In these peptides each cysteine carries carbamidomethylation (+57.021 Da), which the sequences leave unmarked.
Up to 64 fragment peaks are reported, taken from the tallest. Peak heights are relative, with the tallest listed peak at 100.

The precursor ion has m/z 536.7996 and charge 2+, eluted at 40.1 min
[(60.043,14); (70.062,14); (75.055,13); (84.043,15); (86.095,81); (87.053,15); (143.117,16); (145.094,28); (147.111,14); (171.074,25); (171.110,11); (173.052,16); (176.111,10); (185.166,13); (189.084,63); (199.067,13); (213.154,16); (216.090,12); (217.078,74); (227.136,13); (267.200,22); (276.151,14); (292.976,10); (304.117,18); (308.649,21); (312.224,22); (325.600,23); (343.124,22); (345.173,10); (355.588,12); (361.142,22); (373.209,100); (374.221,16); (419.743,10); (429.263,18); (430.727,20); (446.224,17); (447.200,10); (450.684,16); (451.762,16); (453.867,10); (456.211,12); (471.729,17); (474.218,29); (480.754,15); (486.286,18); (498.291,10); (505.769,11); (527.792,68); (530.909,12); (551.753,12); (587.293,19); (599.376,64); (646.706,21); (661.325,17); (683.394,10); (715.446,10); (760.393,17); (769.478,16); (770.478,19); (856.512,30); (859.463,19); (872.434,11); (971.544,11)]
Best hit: TN[Deamidated]SGIILPEK, probability 0.99
Modified residues: deamidation on N2
Theoretical neutral mass: 1071.5812 Da
Mass error: +3.2 ppm
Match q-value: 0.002
Protein: Protein groES (L484_013551, W9R2W1)
Protein positions: 23-32
Neutral mass: 1071.585 Da
Peak labels: S immonium at 60.043, P immonium at 70.062, E-H2O immonium at 84.043, L/I immonium at 86.095, y1 at 147.111, a2 at 189.084, b2 at 217.078, y2 at 276.151, b3 at 304.117, b4-H2O at 343.124, b4 at 361.142, y3 at 373.209, a5 at 446.224, b5-H2O at 456.211, b5 at 474.218, y4 at 486.286, parent-H2O^2+ at 527.792, b6 at 587.293, y5 at 599.376, y7 at 769.478, y8 at 856.512, y9 at 971.544

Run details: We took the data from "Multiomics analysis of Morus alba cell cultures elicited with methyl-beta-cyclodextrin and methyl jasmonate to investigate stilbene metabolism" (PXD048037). The origin of the sample is Morus alba. Conditions of this sample: material: suspension culture cells; extract: total protein, phenol extraction, tryptic digest. Enzymatic digestion was performed using trypsin. Instrument: 6550 iFunnel Q-TOF LC/MS (fragmentation by CID).